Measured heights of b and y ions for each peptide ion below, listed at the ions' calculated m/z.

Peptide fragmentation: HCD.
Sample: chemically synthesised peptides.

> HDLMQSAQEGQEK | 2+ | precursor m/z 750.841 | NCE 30
147.113|15 [y1]
253.093|100 [b2]
276.155|12 [y2]
366.177|45 [b3]
461.235|30 [y4]
497.218|30 [b4]
590.278|20 [y5]
625.276|26 [b5]
712.308|10 [b6]
718.337|16 [y6]
783.345|12 [b7]
789.374|16 [y7]
876.406|45 [y8]
911.404|13 [b8]
1004.464|30 [y9]
1040.447|17 [b9]
1097.468|9 [b10]
1135.505|43 [y10]
1225.527|8 [b11]
1248.589|54 [y11]
1354.569|9 [b12]
1363.616|33 [y12]

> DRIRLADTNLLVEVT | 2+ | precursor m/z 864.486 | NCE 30
420.738|11 [b7^2+]
584.825|11 [b10^2+]
641.367|33 [b11^2+]
690.902|28 [b12^2+]
755.423|100 [b13^2+]
804.957|39 [b14^2+]
806.973|28 [y14^2+]
840.469|22 [b7]

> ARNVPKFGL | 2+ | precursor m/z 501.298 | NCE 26
132.102|4 [y1]
189.123|12 [y2]
221.132|2 [b4^2+]
228.146|3 [b2]
269.658|5 [b5^2+]
333.706|15 [b6^2+]
336.192|34 [y3]
342.188|5 [b3]
407.240|93 [b7^2+]
435.751|34 [b8^2+]
441.257|56 [b4]
464.287|5 [y4]
538.310|6 [b5]
561.340|34 [y5]
660.408|2 [y6]
666.405|100 [b6]
774.451|4 [y7]
813.473|11 [b7]
870.494|2 [b8]